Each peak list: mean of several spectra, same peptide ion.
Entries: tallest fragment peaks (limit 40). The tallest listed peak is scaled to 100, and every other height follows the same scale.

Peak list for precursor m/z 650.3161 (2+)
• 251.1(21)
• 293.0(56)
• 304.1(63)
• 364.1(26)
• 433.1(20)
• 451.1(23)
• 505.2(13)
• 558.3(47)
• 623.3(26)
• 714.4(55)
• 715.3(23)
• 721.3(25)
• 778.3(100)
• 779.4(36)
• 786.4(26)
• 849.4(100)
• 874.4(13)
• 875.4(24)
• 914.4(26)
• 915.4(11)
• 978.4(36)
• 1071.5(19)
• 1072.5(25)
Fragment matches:
y7 721.3
y8 778.3
y9 849.4
y10 978.4
b4 451.1
b3-H2O 304.1
b4-H2O 433.1
y8 isotope 779.4
Sequence: ASYEAGVGVM(ox)ATK
Match confidence: fairly confident
Not ruled out: none
Monoisotopic mass: 1298.6177 Da | Share of listed intensity explained: 49% | Bond coverage: 4 of 12

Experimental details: Taxonomy: Zea mays. Ions fragmented via HCD. Expect fragment mass errors of up to 0.5 m/z.